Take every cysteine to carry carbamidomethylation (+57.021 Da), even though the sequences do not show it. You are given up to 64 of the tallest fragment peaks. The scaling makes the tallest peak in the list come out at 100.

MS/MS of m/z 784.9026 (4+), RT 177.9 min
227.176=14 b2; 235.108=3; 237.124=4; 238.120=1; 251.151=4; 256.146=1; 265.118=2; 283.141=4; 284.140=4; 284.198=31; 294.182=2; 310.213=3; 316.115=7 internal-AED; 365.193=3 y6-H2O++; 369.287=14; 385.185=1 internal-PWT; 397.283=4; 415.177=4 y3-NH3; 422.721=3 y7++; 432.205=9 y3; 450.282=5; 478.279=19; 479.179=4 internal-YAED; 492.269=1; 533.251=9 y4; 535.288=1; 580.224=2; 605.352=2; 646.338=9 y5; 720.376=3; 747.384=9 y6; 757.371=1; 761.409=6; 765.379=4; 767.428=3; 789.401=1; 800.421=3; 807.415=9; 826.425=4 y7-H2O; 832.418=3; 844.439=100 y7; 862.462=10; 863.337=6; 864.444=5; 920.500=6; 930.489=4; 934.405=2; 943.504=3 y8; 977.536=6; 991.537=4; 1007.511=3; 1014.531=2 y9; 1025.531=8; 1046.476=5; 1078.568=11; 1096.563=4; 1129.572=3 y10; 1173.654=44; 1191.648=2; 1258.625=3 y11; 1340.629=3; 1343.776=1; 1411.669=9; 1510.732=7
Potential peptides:
1. LLDLAQKHLGGIPWTYAEDAVPTLTPCR with an M+1 precursor (55%)
2. LLDLAQ[+0.9840]KHLGGIPWTYAEDAVPTLTPCR (35%)
The extra dalton could be deamidation or an isotope peak.
Protein's organism: Homo sapiens | Measured neutral mass: 3135.581 Da (M+1 peak)

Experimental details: Species of origin: Homo sapiens. Recorded for this sample: material: colon mucosa biopsy; clinical group: rheumatoid arthritis, gastrointestinal healthy; method: label-free LC-MS/MS, Q Exactive Plus, positive DDA. Ion dissociation was performed by HCD.